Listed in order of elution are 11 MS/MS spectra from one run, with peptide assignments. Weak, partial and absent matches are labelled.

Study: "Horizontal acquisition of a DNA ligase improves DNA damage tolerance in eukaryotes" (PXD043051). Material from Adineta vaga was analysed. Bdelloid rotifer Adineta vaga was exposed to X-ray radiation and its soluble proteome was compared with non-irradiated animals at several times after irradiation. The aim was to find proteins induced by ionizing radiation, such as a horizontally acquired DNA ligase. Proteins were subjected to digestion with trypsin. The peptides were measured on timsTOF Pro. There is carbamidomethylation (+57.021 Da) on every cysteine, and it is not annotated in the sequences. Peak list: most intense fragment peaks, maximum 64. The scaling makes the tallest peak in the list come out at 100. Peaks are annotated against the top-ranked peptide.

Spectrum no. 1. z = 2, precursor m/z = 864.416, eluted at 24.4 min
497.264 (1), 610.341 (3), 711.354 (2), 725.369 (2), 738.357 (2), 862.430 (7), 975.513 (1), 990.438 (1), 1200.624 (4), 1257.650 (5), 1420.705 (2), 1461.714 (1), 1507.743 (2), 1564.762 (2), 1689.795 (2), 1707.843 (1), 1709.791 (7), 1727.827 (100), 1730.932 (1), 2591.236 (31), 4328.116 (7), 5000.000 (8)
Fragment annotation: y5 (610.341), y6 (725.369), y7 (862.430), y8 (975.513), y10 (1200.624), y11 (1257.650), y12 (1420.705), y13 (1507.743), y14 (1564.762), p (1727.827)
Top candidate: YGSYGPQIHDLHNAR (0.99)
Calculated mass: 1726.8176 Da
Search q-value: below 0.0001
Protein: TPR repeat containing protein-like protein (B3G4D9)

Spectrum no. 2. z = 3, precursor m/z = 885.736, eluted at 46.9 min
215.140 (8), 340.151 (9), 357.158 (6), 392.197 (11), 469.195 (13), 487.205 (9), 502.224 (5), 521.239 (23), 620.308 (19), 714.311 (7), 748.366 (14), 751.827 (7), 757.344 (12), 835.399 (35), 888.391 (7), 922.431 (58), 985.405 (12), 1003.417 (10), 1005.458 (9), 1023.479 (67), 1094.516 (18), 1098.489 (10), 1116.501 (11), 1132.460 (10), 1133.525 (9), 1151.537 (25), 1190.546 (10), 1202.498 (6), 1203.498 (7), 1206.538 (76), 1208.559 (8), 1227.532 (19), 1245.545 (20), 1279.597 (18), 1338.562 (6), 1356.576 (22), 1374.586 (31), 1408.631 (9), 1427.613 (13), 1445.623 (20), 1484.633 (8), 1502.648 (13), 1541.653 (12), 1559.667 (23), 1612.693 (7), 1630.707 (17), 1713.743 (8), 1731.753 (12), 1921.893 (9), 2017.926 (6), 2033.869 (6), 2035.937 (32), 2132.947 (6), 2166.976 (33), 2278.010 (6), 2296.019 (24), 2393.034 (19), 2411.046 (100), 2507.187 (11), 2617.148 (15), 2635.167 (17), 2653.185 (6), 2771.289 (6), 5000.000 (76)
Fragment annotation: y3 (392.197), y4 (521.239), y5 (620.308), y6 (748.366), y7 (835.399), y8 (922.431), y9 (1023.479), y10 (1094.516), y11 (1151.537), y12 (1208.559), y13 (1279.597), y14 (1408.631), b4 (487.205), b8 (1005.458), y11-18 (1133.525), y12-18 (1190.546), b3-18 (340.151), b4-18 (469.195), a2 (215.140)
Top candidate: EIDEM(ox)KDKLEEAGGATSSQVEMNK (0.90)
Calculated mass: 2654.2051 Da
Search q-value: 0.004

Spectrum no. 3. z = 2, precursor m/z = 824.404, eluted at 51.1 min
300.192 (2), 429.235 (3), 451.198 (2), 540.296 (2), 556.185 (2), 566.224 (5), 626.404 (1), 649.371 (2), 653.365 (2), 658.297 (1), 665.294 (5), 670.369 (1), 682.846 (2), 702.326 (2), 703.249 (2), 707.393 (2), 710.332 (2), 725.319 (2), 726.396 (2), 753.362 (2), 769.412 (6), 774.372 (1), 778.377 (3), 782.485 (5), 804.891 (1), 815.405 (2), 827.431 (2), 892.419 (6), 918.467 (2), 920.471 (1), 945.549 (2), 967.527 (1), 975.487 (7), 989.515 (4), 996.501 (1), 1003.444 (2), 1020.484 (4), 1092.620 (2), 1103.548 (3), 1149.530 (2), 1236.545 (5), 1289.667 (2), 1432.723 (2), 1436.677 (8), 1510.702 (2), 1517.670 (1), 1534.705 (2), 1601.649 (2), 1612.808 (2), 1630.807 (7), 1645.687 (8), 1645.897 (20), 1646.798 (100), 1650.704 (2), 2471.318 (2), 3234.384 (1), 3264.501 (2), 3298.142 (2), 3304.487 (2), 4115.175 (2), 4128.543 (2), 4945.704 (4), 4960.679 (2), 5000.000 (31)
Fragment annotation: y5 (626.404), y7 (782.485), y8 (945.549), y9 (1092.620), b4 (556.185), b5 (703.249), y11-17^2 (682.846), p-18^2 (815.405)
Top candidate: HECEFYGVQPLIR (0.90)
Calculated mass: 1646.7875 Da
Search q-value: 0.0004
Probably co-isolated: LVSLSEQNLVDCSGK (2+, m/z 824.91): b3 (300.192), y4 (451.198), y5 (566.224), y6 (665.294), y7 (778.377), y8 (892.419), y11 (1236.545)

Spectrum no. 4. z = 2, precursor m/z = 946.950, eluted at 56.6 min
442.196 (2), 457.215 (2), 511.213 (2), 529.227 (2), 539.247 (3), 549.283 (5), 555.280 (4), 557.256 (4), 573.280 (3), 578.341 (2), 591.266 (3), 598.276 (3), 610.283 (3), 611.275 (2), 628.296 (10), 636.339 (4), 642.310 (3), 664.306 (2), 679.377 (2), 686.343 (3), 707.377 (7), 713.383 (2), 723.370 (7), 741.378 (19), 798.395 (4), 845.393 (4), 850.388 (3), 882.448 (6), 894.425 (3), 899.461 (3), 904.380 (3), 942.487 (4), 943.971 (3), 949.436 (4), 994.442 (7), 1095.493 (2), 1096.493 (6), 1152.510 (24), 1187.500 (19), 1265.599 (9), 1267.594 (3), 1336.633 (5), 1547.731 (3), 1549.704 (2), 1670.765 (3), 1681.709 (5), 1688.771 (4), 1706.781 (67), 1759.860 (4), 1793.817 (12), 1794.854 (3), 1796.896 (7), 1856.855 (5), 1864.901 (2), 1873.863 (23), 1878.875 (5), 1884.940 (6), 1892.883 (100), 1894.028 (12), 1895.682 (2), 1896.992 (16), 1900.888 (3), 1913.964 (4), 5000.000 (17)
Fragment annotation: y4 (549.283), y5 (664.306), y6 (850.388), y8 (994.442), y9 (1095.493), y10 (1152.510), y11 (1265.599), y12 (1336.633), y16 (1706.781), y17 (1793.817), b6 (557.256), b7 (628.296), b8 (741.378), b9 (798.395), y16-18 (1688.771), y16-17^2 (845.393), b6-18 (539.247), b7-18 (610.283), b8-18 (723.370), a8 (713.383), p (1892.883), internal PDGTA (442.196), internal PDGTAL (555.280)
Top candidate: VSPDGTALGTGSWDCTIR (0.99)
Calculated mass: 1891.8734 Da
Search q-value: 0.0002

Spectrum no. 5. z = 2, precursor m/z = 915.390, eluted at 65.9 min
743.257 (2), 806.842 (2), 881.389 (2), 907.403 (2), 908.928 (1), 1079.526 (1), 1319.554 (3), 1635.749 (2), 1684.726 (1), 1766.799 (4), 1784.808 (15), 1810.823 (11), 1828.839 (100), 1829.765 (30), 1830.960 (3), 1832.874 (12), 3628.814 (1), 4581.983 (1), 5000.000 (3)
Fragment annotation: y7 (881.389), y10 (1319.554), p (1829.765)
Top candidate: FAYEWHDDSGNWFR (0.60) / another sequence or form (0.40)

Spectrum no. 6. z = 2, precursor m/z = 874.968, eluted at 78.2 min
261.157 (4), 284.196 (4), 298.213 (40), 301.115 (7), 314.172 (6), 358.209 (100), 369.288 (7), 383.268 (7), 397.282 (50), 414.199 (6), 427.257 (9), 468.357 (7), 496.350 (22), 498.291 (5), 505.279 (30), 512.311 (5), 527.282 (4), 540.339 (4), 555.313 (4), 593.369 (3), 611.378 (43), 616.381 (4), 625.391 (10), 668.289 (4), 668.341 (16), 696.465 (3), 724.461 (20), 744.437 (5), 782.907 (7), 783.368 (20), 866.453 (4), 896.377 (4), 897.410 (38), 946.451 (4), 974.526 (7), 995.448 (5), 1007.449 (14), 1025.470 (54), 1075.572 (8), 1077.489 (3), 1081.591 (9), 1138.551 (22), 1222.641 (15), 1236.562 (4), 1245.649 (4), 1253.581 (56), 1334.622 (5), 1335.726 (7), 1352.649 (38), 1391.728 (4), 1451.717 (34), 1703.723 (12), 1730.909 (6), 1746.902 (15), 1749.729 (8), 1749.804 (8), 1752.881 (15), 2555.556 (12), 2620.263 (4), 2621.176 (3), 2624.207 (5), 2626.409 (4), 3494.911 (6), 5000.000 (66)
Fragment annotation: y5 (616.381), y6 (744.437), y8 (974.526), y9 (1075.572), y10 (1222.641), y11 (1335.726), b3 (301.115), b4 (414.199), b5 (527.282), p-17^2 (866.453)
Top candidate: GNEIIFTTEQLLQSR (0.90)
Calculated mass: 1747.9105 Da
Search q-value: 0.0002

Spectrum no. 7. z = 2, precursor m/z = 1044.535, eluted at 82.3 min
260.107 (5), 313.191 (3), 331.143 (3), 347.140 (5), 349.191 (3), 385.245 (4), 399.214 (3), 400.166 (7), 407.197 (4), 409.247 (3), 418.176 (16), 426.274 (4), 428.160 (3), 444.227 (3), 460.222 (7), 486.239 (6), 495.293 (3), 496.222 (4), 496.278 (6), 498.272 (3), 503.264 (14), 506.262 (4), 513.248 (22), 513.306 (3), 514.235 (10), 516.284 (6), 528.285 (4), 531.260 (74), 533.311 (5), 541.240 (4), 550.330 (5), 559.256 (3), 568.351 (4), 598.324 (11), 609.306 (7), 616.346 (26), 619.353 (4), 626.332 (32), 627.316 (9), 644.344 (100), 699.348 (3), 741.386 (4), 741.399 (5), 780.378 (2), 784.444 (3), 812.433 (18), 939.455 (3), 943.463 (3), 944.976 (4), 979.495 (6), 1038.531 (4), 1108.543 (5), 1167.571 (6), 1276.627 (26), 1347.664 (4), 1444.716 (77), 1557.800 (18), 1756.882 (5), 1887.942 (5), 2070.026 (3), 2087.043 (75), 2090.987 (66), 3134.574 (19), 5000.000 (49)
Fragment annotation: y3 (407.197), y4 (506.262), y5 (619.353), y8 (979.495), y9 (1108.543), y11 (1276.627), y12 (1347.664), y13 (1444.716), y14 (1557.800), y16 (1756.882), y17 (1887.942), b4 (460.222), b5 (531.260), b6 (644.344), b7 (741.399), b8 (812.433), b5-18 (513.248), b5-17 (514.235), b6-18 (626.332), b6-17 (627.316), a5 (503.264), a6 (616.346), a8 (784.444), internal MQ (260.107), internal MQA (331.143), internal SMQ (347.140), internal SMQA (418.176), internal MQAL (444.227)
Top candidate: LSMQALPAPAESLCIVEMK (0.99)
Calculated mass: 2087.0465 Da
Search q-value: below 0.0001

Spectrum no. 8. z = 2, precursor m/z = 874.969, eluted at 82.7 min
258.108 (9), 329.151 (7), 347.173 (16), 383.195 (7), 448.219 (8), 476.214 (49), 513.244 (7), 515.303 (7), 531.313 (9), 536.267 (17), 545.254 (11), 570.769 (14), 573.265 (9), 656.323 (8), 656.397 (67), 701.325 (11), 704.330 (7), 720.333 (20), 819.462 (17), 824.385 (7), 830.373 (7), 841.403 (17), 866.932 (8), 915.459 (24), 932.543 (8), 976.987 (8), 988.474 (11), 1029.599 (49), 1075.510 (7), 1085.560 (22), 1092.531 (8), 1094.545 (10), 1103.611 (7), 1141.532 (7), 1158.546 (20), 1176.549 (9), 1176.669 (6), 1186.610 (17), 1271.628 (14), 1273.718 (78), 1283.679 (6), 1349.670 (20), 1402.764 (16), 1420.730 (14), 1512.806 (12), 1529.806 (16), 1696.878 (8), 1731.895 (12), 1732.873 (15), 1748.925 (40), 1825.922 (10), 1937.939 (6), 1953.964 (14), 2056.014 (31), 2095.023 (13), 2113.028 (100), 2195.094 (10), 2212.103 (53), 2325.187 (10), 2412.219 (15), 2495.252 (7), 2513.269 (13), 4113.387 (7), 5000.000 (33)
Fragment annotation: y6 (656.397), y7 (819.462), y8 (932.543), y9 (1029.599), y9^2 (515.303), y10 (1176.669), y11 (1273.718), y12 (1402.764), b3 (347.173), b4 (476.214), b5 (573.265), b6 (720.333), y13-18 (1512.806), a4 (448.219), p (1748.925)
Top candidate: FAQEPFPLYPGEILK (0.99)
Calculated mass: 1747.9185 Da
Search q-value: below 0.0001

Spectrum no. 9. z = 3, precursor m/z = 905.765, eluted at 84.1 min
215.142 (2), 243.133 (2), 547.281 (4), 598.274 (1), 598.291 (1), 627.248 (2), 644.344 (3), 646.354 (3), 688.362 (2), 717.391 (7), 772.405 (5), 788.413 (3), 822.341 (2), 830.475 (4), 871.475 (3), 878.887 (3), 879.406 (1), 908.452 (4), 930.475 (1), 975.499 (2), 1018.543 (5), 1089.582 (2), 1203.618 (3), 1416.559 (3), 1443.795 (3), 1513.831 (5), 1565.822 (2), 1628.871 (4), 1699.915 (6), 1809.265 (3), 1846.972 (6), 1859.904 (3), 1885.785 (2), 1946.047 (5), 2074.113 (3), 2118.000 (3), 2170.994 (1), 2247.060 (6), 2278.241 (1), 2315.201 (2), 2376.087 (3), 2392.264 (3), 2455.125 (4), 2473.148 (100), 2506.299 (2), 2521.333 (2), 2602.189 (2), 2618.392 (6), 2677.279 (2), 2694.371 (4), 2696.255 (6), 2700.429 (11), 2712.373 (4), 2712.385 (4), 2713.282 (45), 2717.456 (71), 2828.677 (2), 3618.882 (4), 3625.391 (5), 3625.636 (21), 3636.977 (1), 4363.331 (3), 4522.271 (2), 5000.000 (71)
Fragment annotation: y5 (547.281), y6 (646.354), y7 (717.391), y8 (830.475), y18 (2118.000), y19 (2247.060), y20 (2376.087), y21 (2473.148), y22 (2602.189), b2 (243.133), b5 (598.274), b15 (1885.785), y11-17 (1203.618), y21-18 (2455.125), a2 (215.142)
Top candidate: LEPEEQEDMWHAYNLIAVGDSLR (0.90)
Calculated mass: 2714.2646 Da
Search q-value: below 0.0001

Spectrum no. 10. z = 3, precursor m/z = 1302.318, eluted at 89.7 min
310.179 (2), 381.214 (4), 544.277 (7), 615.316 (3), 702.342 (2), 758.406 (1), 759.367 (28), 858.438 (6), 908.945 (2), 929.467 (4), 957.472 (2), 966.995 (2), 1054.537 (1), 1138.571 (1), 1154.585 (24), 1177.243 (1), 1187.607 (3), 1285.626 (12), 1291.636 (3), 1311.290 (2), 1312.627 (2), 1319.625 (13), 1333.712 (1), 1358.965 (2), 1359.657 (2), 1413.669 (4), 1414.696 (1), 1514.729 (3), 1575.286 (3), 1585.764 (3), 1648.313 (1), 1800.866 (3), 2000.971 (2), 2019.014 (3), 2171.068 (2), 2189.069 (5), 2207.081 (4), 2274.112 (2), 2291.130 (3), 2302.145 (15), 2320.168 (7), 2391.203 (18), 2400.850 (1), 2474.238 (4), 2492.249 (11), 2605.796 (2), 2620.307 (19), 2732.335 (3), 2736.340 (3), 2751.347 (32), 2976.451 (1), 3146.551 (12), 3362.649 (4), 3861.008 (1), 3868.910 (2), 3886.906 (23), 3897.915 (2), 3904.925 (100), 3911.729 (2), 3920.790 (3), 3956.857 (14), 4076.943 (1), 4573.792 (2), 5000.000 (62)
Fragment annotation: y2 (310.179), y3 (381.214), y4 (544.277), y5 (615.316), y6 (702.342), y7 (759.367), y8 (858.438), y9 (929.467), y11 (1154.585), y12 (1285.626), y13 (1413.669), y14 (1514.729), y15 (1585.764), b19 (2019.014), b21 (2207.081), b22 (2320.168), b23 (2391.203), b24 (2492.249), b25 (2620.307), b26 (2751.347), b28 (2976.451), b30 (3146.551), y21-17 (2171.068), b17-18 (1800.866), b18-18^2 (957.472), b19-18 (2000.971), b21-18 (2189.069), b22-18 (2302.145), b24-18 (2474.238), p (3904.925)
Top candidate: GVQMPVHYGSTNLSFVTISSTLATQMPQAVGSAYAYK (0.90)
Calculated mass: 3903.9175 Da
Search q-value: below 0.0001

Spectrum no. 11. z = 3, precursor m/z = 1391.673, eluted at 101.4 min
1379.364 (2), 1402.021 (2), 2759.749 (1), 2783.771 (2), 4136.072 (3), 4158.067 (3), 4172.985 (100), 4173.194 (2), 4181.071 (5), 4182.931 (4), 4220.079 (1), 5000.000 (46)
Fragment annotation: p (4172.985)
Top candidate: LTIDGGSAGGYTTLCALTMYDFFSAGASHYGVSDLELLAK (0.60) / another sequence or form (0.40)